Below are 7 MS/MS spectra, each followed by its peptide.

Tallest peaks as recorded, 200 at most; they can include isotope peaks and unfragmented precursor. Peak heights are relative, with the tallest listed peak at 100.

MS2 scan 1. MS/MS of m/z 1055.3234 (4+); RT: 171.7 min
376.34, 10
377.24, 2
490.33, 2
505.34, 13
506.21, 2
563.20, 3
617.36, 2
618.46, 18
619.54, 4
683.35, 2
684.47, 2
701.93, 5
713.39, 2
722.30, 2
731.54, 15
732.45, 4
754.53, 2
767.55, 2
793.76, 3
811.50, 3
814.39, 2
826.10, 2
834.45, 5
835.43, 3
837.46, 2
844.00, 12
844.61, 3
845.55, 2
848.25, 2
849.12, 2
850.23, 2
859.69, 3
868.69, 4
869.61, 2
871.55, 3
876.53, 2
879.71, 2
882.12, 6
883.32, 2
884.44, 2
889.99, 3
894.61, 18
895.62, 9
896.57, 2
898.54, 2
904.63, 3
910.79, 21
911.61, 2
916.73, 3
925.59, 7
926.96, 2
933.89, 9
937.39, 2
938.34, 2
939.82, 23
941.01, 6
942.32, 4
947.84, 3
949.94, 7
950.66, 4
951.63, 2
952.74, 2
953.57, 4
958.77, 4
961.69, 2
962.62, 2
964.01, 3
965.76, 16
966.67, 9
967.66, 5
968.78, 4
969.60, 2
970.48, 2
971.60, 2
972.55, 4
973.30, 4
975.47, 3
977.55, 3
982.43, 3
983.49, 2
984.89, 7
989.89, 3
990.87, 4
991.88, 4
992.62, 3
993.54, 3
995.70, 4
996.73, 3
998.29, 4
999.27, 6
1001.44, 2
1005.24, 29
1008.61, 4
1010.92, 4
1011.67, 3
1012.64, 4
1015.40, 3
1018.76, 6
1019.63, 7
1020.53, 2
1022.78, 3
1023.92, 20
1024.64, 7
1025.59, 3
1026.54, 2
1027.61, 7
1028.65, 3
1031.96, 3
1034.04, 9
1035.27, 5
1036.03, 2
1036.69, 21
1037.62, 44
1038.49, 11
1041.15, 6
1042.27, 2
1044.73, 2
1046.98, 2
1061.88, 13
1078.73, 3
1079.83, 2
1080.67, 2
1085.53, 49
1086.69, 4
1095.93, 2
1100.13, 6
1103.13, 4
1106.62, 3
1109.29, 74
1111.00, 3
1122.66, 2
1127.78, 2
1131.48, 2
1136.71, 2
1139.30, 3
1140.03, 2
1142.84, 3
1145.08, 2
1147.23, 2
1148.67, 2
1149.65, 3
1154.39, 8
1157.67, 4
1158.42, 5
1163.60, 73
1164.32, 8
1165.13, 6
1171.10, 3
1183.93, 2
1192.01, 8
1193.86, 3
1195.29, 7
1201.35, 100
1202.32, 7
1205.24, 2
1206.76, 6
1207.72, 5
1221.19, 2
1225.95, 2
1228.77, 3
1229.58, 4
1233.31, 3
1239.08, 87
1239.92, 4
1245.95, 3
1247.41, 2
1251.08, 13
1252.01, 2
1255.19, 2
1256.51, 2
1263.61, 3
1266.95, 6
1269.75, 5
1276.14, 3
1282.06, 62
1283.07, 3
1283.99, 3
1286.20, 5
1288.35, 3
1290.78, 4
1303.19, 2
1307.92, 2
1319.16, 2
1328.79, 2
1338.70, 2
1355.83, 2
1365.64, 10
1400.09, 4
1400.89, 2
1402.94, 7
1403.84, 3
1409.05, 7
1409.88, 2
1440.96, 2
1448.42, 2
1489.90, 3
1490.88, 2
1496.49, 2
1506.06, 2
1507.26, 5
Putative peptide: [TMT6plex]-ESGYLHIQATK[TMT6plex]PDTVGC[Carbamidomethyl]ALNDSPVGLAAYILEK[TMT6plex] 99%
PTMs: a TMT 6/10/11-plex tag on the N-terminus, a TMT 6/10/11-plex tag on K11, carbamidomethylation on C17 and a TMT 6/10/11-plex tag on K33 | Explained intensity: 56% | Source protein: Epoxide hydrolase 1 (Ephx1, Q9D379) | Residues the ladder does not order: E1-Q8, T10-K11, P12-L19, N20-D21, P23-V24, G25-L26
Peak identities:
y1+ 376.34
y1+ iso1 377.24
y2+ 505.34
y2+ iso1 506.21
y3+ 618.46
y3+ iso1 619.54
y4+ 731.54
y4+ iso1 732.45
b11++ 844.00
y5+ 894.61
y5+ iso1 895.62
b21+++ 910.79
b22+++ 939.82
y6+ 965.76
y6+ iso1 966.67
b24+++ 1005.24
b25+++ or y17-NH3++ 1023.92
y7+ 1036.69
b26+++ 1061.88
b27+++ 1085.53
b28+++ 1109.29
b8+ 1157.67
b29+++ 1163.60
b30+++ 1201.35
y9+ 1206.76
y9+ iso1 1207.72
b9+ 1228.77
b31+++ 1239.08
b19++ 1251.08
b32+++ 1282.06
b21++ 1365.64
y11+ 1402.94
y11+ iso1 1403.84
y12+ 1489.90
y12+ iso1 1490.88

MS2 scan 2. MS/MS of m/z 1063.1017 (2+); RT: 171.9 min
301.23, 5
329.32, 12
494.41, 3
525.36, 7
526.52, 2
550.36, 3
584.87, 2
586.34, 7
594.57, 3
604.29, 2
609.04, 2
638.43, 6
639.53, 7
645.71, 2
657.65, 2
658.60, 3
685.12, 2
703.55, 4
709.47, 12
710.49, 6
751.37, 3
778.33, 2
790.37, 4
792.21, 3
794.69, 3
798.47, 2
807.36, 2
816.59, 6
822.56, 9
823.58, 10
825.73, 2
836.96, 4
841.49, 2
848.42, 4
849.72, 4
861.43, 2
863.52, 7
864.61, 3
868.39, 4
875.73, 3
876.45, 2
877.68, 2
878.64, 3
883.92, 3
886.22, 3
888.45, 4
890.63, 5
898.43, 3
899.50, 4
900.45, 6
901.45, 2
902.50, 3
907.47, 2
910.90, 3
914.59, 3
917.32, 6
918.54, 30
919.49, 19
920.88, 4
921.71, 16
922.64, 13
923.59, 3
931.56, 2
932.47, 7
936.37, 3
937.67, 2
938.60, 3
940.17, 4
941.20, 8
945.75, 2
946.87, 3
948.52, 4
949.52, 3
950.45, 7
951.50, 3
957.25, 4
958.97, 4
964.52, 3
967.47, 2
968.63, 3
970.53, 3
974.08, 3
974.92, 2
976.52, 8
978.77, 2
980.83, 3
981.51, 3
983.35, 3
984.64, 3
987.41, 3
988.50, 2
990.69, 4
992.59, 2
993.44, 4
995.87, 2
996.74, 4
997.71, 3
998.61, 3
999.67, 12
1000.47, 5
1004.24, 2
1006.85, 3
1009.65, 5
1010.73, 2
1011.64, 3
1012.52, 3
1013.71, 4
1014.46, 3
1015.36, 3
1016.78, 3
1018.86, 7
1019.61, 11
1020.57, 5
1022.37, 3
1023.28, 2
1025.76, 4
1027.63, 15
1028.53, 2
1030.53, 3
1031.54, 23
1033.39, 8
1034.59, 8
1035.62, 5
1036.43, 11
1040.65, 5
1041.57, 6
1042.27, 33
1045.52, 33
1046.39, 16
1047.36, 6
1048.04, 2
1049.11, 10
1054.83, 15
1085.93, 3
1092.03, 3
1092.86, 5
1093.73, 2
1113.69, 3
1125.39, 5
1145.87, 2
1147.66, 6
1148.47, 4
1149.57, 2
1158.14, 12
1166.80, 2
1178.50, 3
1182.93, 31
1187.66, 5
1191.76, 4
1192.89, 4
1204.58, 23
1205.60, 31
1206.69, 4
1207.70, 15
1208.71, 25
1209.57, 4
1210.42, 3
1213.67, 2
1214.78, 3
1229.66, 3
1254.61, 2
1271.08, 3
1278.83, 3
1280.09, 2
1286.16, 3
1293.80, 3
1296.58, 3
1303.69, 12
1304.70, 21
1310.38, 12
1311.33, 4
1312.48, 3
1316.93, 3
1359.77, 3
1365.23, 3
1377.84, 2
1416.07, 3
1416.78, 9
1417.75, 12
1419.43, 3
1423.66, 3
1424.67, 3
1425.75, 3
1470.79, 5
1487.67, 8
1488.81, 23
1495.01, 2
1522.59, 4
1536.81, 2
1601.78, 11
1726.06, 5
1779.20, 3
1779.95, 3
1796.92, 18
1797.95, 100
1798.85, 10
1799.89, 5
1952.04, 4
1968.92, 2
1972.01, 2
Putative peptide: [TMT6plex]-VPVIALVGNDAGWTQISR 99%
PTMs: a TMT 6/10/11-plex tag on the N-terminus | Explained intensity: 19% | Source protein: 2-hydroxyacyl-CoA lyase 2 (Ilvbl, Q8BU33) | Residues the ladder does not order: P2-V3, N9-D10, T14-R18
Peak identities:
a1+ 301.23
b1+ 329.32
b3+ 525.36
b3+ iso1 526.52
y5-H2O+ 586.34
y5+ 604.29
b4+ 638.43
b5+ 709.47
b5+ iso1 710.49
y6+ 790.37
a6+ 794.69
b6+ 822.56
y8+ 918.54
y8+ iso1 919.49
b7+ 921.71
b8+ 978.77
y10+ 1147.66
y10+ iso1 1148.47
y11+ 1204.58
b10+ 1207.70
b11+ 1278.83
y12+ 1303.69
y13+ 1416.78
y14-NH3+ 1470.79
y17-NH3+ 1779.95
y17+ 1796.92

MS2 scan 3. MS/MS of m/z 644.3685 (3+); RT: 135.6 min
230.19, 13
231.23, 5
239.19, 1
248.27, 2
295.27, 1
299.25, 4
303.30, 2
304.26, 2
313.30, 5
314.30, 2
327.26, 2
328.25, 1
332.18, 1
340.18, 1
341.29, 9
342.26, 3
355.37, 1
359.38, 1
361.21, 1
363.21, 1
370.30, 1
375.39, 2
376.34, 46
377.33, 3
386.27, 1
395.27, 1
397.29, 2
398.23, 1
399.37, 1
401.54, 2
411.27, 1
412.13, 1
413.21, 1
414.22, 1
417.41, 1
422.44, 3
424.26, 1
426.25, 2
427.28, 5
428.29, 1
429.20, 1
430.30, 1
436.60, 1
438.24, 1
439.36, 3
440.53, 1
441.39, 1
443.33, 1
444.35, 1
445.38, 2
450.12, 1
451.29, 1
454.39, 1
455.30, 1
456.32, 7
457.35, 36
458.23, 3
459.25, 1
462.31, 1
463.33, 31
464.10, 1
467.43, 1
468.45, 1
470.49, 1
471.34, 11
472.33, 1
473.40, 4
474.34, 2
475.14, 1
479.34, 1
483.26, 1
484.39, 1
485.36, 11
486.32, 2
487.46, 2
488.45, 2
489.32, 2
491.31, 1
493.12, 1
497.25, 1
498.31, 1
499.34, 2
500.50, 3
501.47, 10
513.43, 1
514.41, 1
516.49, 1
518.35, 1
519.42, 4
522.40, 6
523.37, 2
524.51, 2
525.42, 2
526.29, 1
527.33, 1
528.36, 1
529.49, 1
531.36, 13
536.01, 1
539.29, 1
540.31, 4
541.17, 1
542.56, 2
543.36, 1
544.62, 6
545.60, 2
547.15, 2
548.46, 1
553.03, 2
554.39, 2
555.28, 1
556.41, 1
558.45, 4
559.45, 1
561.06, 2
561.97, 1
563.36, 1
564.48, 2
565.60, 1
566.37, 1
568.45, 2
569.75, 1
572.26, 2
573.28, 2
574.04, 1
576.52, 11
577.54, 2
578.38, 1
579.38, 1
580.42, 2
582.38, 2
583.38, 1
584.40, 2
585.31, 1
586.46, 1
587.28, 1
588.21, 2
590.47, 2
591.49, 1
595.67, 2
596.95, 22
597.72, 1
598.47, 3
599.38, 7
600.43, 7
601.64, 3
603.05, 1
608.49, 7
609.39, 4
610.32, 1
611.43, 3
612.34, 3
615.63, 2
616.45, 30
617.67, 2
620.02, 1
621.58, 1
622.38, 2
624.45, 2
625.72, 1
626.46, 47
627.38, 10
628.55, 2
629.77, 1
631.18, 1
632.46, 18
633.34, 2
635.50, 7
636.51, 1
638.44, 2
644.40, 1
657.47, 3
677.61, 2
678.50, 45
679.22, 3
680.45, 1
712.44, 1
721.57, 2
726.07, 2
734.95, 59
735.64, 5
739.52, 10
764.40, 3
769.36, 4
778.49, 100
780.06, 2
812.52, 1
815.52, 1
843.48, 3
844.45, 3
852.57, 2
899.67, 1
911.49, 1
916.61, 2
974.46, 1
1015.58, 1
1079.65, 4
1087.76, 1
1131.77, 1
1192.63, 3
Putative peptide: [TMT6plex]-NDVVGTTYLYLSK[TMT6plex] 99%
PTMs: a TMT 6/10/11-plex tag on the N-terminus and a TMT 6/10/11-plex tag on K13 | Explained intensity: 42% | Source protein: Myoferlin (Myof, Q69ZN7) | Residues the ladder does not order: N1-D2, G5-Y8
Peak identities:
b2++ 230.19
y1+ 376.34
y1+ iso1 377.33
y2+ 463.33
b8-H2O++ 531.36
y3+ 576.52
y3+ iso1 577.54
b9++ 596.95
b4+ 657.47
b10++ 678.50
b11++ 734.95
y4+ 739.52
b12++ 778.49
y5+ 852.57
b8+ 1079.65
b9+ 1192.63

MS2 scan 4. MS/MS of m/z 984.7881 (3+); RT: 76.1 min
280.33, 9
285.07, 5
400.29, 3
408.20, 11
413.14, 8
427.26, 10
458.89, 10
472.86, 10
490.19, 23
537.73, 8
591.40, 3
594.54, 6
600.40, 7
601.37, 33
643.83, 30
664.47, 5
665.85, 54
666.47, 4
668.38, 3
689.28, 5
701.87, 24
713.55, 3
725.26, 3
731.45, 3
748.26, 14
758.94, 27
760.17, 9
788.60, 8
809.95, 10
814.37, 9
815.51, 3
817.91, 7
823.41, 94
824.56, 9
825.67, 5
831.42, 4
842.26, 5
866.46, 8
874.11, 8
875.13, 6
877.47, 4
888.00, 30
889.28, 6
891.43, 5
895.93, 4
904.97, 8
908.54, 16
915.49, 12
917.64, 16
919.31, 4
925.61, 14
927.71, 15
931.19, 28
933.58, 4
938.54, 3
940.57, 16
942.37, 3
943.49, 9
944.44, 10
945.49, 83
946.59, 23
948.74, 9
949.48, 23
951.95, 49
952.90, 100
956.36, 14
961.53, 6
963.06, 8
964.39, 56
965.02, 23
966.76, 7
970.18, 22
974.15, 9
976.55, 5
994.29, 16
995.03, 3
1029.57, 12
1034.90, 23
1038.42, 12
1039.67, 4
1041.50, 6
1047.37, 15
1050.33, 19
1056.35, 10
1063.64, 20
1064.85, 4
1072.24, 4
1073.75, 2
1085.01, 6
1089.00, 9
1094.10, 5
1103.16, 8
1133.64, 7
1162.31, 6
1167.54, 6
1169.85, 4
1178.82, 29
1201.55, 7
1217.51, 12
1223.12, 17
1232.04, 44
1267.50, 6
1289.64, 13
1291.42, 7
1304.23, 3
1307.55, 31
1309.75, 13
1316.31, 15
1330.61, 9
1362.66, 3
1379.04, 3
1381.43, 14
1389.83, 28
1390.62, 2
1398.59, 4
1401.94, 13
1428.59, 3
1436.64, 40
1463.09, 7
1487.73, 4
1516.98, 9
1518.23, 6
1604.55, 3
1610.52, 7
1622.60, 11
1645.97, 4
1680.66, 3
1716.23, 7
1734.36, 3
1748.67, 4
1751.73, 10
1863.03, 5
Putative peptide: [TMT6plex]-K[TMT6plex]VEEEQEADEEDVSEEEAEDR 99%
PTMs: a TMT 6/10/11-plex tag on the N-terminus and a TMT 6/10/11-plex tag on K1 | Explained intensity: 43% | Source protein: Thioredoxin-related transmembrane protein 1 (Tmx1, Q8VBT0) | Residues the ladder does not order: K1-E3, A18-D20
Peak identities:
b3++ 408.20
b4++ 472.86
y4+ 490.19
b6++ 601.37
b7++ 665.85
y6+ 748.26
b9++ 758.94
b10++ 823.41
y7+ 877.47
b11++ 888.00
y16++ 940.57
b4+ 944.44
b12++ 945.49
y8+ 964.39
b13++ 995.03
b14-H2O++ 1029.57
b14++ 1038.42
y9+ 1063.64
b5+ 1073.75
b15++ 1103.16
b16++ 1167.54
b17-H2O++ 1223.12
b17++ 1232.04
y11+ 1307.55
b7+ 1330.61
b20++ 1389.83
b8+ 1401.94
y12+ 1436.64
b9+ 1516.98
y14+ 1622.60
b10+ 1645.97
y15+ 1751.73

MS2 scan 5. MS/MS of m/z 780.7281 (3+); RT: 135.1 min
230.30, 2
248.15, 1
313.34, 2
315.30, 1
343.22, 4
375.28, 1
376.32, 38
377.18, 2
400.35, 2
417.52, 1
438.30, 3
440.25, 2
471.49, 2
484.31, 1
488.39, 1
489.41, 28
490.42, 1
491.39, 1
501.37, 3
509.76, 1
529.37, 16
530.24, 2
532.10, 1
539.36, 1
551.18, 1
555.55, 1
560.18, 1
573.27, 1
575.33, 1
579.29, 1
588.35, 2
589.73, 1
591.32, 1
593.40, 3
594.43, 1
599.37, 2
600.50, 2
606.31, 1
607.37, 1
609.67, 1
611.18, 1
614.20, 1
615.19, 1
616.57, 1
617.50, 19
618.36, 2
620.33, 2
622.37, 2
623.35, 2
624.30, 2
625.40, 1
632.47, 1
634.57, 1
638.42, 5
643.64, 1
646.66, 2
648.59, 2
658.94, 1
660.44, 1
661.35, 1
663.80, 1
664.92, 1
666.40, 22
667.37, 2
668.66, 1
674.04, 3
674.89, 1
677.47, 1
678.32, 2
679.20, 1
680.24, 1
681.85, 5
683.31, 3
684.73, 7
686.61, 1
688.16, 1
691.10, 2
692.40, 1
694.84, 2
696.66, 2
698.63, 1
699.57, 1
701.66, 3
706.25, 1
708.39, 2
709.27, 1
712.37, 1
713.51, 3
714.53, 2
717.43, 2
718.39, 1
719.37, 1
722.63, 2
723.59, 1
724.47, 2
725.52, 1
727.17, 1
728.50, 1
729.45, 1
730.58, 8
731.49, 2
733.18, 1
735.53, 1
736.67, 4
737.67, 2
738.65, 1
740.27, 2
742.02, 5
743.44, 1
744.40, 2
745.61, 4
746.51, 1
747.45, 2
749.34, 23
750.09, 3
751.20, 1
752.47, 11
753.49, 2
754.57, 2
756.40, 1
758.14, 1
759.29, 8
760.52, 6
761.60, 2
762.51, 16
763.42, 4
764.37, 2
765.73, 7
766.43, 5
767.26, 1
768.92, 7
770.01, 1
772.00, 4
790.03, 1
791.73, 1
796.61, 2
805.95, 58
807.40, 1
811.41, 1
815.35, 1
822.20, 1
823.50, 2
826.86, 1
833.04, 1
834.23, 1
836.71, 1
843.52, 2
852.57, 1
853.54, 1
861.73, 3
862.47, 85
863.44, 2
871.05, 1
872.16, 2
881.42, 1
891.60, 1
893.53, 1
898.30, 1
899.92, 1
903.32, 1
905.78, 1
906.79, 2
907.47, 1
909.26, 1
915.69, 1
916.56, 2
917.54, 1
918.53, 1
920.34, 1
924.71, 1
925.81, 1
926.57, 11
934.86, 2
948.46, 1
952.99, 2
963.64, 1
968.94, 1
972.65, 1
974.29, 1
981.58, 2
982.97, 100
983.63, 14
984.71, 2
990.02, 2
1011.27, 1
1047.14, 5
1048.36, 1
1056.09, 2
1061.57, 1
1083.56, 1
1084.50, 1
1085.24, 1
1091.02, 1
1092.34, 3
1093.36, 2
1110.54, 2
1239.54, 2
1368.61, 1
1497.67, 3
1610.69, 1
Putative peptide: [TMT6plex]-VDM[Oxidation]TC[Carbamidomethyl]EEEEELLQLK[TMT6plex] 90%
PTMs: a TMT 6/10/11-plex tag on the N-terminus, oxidation on M3, carbamidomethylation on C5 and a TMT 6/10/11-plex tag on K15 | Explained intensity: 51% | Source protein: Peptidyl-prolyl cis-trans isomerase FKBP8 (Fkbp8, O35465) | Residues the ladder does not order: V1-E7
Peak identities:
y1+ 376.32
y1+ iso1 377.18
y2+ 489.41
y2+ iso1 490.42
y3-H2O+ 599.37
y3-NH3+ 600.50
y3+ 617.50
y3+ iso1 618.36
y4-NH3+ 713.51
y4-NH3+ iso1 714.53
y4+ 730.58
y4+ iso1 731.49
b10++ 749.34
b11++ 805.95
b12++ 862.47
b13++ 926.57
b14++ 982.97
b7+ 1110.54
b8+ 1239.54
b10+ 1497.67

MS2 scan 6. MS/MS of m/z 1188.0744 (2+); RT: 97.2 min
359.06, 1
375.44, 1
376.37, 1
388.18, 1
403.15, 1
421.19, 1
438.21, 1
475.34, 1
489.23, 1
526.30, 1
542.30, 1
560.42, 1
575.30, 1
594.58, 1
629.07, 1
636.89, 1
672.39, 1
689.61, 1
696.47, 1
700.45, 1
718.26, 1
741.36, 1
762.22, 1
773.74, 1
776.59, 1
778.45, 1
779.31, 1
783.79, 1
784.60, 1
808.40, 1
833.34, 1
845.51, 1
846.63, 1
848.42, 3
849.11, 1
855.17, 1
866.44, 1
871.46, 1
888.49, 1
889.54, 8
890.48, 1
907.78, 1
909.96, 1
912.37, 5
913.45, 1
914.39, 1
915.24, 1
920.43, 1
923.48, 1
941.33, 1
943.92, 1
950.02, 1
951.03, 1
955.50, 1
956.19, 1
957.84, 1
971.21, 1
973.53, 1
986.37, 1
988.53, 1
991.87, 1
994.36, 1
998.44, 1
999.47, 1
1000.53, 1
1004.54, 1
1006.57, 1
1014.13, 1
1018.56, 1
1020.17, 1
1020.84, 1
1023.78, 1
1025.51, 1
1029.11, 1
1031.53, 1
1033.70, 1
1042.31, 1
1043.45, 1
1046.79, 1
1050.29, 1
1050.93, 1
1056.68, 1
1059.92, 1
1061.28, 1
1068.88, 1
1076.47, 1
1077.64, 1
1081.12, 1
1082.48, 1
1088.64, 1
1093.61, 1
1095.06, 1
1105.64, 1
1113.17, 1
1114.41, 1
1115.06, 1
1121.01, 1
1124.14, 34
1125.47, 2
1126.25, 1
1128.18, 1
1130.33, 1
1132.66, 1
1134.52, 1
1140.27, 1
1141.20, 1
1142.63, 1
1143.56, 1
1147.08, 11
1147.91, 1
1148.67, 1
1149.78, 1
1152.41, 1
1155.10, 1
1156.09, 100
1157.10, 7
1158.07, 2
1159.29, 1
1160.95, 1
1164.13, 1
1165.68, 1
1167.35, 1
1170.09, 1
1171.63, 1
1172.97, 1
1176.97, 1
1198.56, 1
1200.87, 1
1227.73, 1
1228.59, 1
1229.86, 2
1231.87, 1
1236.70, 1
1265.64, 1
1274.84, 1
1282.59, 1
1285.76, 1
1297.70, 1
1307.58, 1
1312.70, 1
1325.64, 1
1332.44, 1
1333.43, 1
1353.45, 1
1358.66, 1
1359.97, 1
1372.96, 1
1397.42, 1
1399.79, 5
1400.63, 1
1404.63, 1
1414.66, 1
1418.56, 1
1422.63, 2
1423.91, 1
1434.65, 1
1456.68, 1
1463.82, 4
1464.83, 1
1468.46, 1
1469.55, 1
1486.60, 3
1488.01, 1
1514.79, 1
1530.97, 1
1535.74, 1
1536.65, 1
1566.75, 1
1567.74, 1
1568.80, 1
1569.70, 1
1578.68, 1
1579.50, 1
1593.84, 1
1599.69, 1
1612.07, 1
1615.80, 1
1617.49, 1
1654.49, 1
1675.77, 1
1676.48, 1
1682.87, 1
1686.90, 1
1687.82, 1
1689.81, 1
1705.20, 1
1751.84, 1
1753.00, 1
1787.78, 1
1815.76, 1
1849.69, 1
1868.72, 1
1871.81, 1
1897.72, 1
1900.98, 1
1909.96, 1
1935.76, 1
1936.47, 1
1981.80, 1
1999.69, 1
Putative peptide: [Acetyl]-M[Oxidation]ERPQPDSM[Oxidation]PQDLSEALK[TMT6plex] 90%
PTMs: acetylation on the N-terminus, oxidation on M1, oxidation on M9 and a TMT 6/10/11-plex tag on K18 | Explained intensity: 9% | Source protein: Heme oxygenase 1 (Hmox1, P14901) | Residues the ladder does not order: M1-D7, S8-D12, L13-K18
Peak identities:
y6+ 889.54
y6+ iso1 890.48
b7+ 912.37
b7+ iso1 913.45
y11+ 1463.82
y11+ iso1 1464.83
b12+ 1486.60

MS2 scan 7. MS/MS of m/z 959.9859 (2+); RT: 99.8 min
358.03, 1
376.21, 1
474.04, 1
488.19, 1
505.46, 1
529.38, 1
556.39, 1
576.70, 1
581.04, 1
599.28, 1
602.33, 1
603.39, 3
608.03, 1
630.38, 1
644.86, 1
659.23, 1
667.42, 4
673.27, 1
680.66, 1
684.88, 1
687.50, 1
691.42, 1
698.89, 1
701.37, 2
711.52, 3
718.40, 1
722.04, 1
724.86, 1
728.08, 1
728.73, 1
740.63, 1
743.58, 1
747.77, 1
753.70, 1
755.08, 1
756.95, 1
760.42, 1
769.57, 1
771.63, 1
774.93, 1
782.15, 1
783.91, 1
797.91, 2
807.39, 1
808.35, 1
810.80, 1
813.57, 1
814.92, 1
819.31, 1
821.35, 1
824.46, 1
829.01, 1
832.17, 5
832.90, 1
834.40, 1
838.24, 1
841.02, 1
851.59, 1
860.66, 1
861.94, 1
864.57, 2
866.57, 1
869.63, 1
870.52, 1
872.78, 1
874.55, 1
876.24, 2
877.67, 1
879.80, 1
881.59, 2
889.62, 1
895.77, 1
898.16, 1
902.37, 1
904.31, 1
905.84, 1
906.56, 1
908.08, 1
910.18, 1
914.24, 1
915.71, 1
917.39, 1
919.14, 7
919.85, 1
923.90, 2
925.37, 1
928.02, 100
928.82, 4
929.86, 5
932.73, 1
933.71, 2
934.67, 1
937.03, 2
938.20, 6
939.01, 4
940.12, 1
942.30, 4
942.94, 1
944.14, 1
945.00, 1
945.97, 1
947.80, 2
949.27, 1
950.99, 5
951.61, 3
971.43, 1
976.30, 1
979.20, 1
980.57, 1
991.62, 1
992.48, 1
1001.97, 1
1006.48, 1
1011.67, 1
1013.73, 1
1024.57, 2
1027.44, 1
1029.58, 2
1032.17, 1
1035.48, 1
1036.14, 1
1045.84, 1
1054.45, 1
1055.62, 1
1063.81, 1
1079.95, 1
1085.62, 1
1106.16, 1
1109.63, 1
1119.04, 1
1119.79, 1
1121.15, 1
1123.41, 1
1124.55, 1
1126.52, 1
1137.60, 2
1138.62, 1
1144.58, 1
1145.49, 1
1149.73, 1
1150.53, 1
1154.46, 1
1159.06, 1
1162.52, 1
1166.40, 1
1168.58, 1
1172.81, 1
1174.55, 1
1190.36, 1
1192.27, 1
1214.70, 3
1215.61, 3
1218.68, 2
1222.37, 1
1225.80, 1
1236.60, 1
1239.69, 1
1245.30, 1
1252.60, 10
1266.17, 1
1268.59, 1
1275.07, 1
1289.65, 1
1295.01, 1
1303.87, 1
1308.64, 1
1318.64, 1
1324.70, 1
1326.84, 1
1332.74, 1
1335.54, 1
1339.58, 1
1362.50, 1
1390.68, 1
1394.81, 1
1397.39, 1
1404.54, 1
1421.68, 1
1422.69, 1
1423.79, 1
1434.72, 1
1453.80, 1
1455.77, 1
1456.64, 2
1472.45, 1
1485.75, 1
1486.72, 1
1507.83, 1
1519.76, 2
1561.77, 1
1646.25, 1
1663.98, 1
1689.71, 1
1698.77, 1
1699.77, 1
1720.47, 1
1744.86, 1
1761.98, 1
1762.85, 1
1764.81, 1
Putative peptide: [TMT6plex]-GLETAYC[Carbamidomethyl]IDSM[Oxidation]GK[TMT6plex] 90%
PTMs: a TMT 6/10/11-plex tag on the N-terminus, carbamidomethylation on C7, oxidation on M11 and a TMT 6/10/11-plex tag on K13 | Explained intensity: 8% | Source protein: N-acetylgalactosaminyltransferase 7 (Galnt7, Q80VA0) | Residues the ladder does not order: G1-A5, Y6-C7, I8-D9, S10-K13
Peak identities:
y4+ 667.42
prec-H2O++ 950.99
b7+ 1024.57
y8+ 1218.68
b9+ 1252.60

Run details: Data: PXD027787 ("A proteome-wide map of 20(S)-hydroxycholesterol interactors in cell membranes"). Derived from Mus musculus. Sample conditions: strain: NIH3T3; material: cell lysate; extract: biotinylated 20(S)-hydroxycholesterol probe pulldown; method: TMT6plex labelling, real-time search. The peptides come from proteins digested with trypsin. The peptide ions were fragmented by CID. The fragment scans are low resolution (about ±0.5 m/z).